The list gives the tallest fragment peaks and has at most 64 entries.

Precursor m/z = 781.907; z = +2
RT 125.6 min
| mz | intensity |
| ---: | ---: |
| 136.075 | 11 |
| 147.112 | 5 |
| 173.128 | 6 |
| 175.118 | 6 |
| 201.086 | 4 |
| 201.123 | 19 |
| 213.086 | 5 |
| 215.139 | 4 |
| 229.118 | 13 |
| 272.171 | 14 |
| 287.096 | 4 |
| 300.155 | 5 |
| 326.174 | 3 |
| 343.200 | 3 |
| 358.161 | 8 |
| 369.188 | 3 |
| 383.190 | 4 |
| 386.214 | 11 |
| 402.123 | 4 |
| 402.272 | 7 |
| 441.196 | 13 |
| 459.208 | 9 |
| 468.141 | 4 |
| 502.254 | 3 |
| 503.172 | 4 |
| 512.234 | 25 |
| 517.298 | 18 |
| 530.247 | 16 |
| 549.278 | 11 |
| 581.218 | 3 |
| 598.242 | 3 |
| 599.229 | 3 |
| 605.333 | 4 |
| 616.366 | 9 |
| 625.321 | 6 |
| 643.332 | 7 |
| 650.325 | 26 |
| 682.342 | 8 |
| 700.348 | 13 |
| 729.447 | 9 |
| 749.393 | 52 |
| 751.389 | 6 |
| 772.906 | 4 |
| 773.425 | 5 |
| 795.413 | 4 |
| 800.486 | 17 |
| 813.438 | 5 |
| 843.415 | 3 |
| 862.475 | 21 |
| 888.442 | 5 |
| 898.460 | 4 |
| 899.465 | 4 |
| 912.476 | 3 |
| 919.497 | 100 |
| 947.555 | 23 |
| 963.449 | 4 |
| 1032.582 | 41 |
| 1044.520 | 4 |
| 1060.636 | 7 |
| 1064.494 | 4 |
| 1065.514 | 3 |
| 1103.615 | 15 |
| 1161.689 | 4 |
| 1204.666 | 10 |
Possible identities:
#1 GNDDTLFALVDGVVK (confident)
Mods: none | Theoretical neutral mass: 1561.7988 Da | Matched intensity: 18% | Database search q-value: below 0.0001 | Species: Enterocloster hominis | Stretches of unproven order: G1-D3, G12-V14
Annotated peaks: {"y1": 147.112, "b3": 287.096, "b4": 402.123, "y4": 402.272, "b5": 503.172, "y5": 517.298, "b6-H2O": 598.242, "b6-NH3": 599.229, "y6": 616.366, "y7": 729.447, "p-H2O 2+": 772.906, "y8": 800.486, "y9": 947.555, "y10": 1060.636, "y11": 1161.689}
Further peaks fit a co-eluting peptide: DLETALGIVTYNPR, charge 2, m/z 781.41; its peaks: y1 175.118, b2 229.118, y2 272.171, b3 358.161, y3 386.214, b4 459.208, b5 530.247, y4 549.278, b6 643.332, y5 650.325, b7 700.348, y6 749.393, b8 813.438, y7 862.475, y8 919.497, y9 1032.582, y10 1103.615, y11 1204.666

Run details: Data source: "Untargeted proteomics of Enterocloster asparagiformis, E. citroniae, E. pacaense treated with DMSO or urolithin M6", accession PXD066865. Sample conditions: material: cell lysate; treatment: vehicle (DMSO); time: 4 h. Enzymatic digestion was performed using trypsin. The experiment used Orbitrap Fusion as its mass spectrometer.